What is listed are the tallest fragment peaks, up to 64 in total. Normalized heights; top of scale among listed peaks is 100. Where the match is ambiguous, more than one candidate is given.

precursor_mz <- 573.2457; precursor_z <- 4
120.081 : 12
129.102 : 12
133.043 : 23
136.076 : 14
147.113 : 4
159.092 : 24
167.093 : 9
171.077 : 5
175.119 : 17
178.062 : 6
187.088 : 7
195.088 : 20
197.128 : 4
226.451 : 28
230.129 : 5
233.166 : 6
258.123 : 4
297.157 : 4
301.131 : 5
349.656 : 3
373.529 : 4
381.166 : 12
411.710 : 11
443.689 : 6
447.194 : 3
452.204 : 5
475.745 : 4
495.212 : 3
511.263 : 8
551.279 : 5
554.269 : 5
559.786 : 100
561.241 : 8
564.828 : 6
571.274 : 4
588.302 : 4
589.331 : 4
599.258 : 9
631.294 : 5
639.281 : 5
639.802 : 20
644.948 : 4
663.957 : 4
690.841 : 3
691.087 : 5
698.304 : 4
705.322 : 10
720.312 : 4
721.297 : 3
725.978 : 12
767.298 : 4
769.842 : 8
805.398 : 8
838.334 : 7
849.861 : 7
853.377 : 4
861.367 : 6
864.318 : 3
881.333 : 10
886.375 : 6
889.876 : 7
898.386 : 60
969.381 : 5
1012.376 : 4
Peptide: [+43.0058]-AWGHPC[+57.0215]EMC[+57.0215]PAQPHPC[+57.0215]RR
Confidence in the match: moderate, 75%
Close rivals: anything else (very low, 25%)
Peak annotations: 559.786 [y9++], 898.386 [y14++], 159.092 [imm(W)], 133.043 [imm(C(cam))], 639.802 [y10++], 195.088 [internal-GH], 175.119 [y1], 381.166 [internal-WGH], 725.978 [y17+++], 411.710 [y6++], 705.322 [y11++], 881.333 [b7], 599.258 [y14+++], 167.093 [internal-GH-CO], 511.263 [y8++], 805.398 [y6-NH3], 769.842 [y12++], 849.861 [y13++], 889.876 [y14-NH3++], 551.279 [y9-NH3++], 631.294 [y10-NH3++], 301.131 [b2], 1012.376 [b8], 588.302 [y4], 571.274 [y4-NH3], 373.529 [y9+++], 475.745 [y7++], 644.948 [y15+++], 663.957 [y16+++], 297.157 [internal-PAQ], 495.212 [b4]

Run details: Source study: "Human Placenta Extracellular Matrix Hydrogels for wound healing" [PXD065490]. Sample: Homo sapiens. Sample conditions: material: decellularized placental extracellular matrix. The peptides result from digestion with trypsin. Analysis was carried out on Orbitrap Exploris 480.